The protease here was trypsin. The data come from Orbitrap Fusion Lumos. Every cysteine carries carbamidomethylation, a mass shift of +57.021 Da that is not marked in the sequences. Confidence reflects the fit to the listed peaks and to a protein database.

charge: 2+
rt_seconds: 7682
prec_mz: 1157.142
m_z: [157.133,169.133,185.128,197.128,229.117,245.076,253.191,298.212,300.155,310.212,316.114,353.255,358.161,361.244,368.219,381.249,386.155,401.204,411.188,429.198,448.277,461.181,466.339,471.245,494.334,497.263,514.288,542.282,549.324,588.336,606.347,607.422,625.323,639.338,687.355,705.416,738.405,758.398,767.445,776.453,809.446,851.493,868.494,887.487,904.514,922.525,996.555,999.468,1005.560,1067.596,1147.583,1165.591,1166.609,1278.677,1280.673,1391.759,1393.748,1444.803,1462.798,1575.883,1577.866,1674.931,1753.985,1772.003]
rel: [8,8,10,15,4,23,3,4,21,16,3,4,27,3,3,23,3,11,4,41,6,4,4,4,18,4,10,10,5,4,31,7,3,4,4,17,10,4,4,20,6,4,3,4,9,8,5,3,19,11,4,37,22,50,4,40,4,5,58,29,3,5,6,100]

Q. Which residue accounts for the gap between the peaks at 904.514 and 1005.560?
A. Subtraction gives 101.046, which matches the residue mass of threonine (T) (101.048).

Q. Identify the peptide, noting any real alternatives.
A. AIDELPVIALLCTQAVGTSTIK [0.99]

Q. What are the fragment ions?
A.
mz,ion
157.133,a2
169.133,internal PV-CO
185.128,b2
197.128,internal PV
229.117,internal ID
245.076,internal DE
298.212,internal IAL
300.155,b3
310.212,internal LPV
358.161,internal IDE
361.244,y3
381.249,internal PVIA
401.204,a4
411.188,b4-H2O
429.198,b4
448.277,y4
461.181,internal CTQA
471.245,internal IDEL
494.334,internal PVIAL
514.288,a5
542.282,b5
549.324,y5
588.336,y6-H2O
606.347,y6
607.422,internal PVIALL
639.338,b6
705.416,y7
738.405,b7
776.453,y8
851.493,b8
887.487,y9-NH3
904.514,y9
922.525,b9
1005.560,y10
1147.583,y11-H2O
1165.591,y11
1278.677,y12
1391.759,y13
1462.798,y14
1575.883,y15
1753.985,y17-H2O
1772.003,y17

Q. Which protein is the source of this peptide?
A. 3-phosphoshikimate 1-carboxyvinyltransferase (aroA, P63584), residues 315 to 336.

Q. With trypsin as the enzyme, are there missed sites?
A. None.